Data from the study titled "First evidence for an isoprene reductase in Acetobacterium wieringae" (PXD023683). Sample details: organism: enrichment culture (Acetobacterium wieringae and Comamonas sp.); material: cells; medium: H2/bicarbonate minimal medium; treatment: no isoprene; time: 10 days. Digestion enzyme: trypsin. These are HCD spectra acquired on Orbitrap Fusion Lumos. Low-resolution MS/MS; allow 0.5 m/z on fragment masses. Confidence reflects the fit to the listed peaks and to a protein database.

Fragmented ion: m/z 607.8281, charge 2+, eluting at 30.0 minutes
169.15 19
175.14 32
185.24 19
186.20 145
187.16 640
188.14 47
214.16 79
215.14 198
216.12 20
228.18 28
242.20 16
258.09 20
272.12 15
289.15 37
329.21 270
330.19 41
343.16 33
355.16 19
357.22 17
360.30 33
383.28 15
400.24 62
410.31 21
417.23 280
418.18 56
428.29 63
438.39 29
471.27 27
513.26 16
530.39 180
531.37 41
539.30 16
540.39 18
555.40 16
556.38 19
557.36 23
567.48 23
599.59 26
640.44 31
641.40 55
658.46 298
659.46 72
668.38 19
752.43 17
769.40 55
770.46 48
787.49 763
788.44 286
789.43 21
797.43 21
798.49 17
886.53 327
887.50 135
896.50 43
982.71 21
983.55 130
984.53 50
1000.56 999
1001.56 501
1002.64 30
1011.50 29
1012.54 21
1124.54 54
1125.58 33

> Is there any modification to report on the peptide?
The answer is no.

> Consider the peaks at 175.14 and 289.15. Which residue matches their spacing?
Delta = 114.01; match: asparagine (N) (residue mass 114.04).

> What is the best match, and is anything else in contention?
TINVEQLGANR
Reliability: firm
Close rivals: none

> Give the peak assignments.
175.14 → y1
187.16 → a2
215.14 → b2
289.15 → y2
329.21 → b3
343.16 → y3-NH3
360.30 → y3
410.31 → b4-H2O
417.23 → y4
418.18 → y4 M+1
428.29 → b4
530.39 → y5
531.37 → y5 M+1
539.30 → b5-H2O
557.36 → b5
640.44 → y6-H2O
641.40 → y6-NH3
658.46 → y6
659.46 → y6 M+1
668.38 → b6-NH3
769.40 → y7-H2O
787.49 → y7
788.44 → y7 M+1
886.53 → y8
887.50 → y8 M+1
983.55 → y9-NH3
984.53 → y9-NH3 M+1
1000.56 → y9
1001.56 → y9 M+1

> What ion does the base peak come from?
The ion y9 accounts for m/z 1000.56: the last 9 residues (NVEQLGANR), charge 1+.

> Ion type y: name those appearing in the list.
y1, y2, y3, y4, y5, y6, y7, y8 and y9.